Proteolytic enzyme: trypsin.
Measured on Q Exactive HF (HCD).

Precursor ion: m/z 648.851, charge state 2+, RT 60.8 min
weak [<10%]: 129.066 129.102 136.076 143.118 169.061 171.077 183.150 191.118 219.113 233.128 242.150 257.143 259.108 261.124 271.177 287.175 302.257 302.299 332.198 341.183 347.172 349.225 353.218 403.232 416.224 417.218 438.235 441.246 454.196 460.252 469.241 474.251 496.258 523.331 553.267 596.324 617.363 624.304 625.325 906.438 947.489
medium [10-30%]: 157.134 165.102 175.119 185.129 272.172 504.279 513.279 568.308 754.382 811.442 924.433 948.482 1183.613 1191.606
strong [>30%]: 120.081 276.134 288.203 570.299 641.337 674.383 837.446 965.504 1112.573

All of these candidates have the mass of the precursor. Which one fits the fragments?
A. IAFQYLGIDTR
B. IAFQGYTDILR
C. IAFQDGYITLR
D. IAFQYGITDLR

Chosen: D (IAFQYGITDLR). Matched b and y ions per candidate: 10 for A, 10 for B, 9 for C and 13 for D.

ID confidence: firm, 99%
Identified fragments: {"y1": 175.119, "y2": 288.203, "y3": 403.232, "y4": 504.279, "y5": 617.363, "y6": 674.383, "y7": 837.446, "y8": 965.504, "y9": 1112.573, "y10": 1183.613, "b2": 185.129, "b3": 332.198, "b4": 460.252, "y2-NH3": 271.177, "y8-H2O": 947.489, "y8-NH3": 948.482, "y8-H2O²⁺": 474.251, "a2": 157.134, "internal AF-CO": 191.118, "internal AF": 219.113, "internal FQ": 276.134, "internal AFQ": 347.172, "immonium F": 120.081, "immonium Y": 136.076}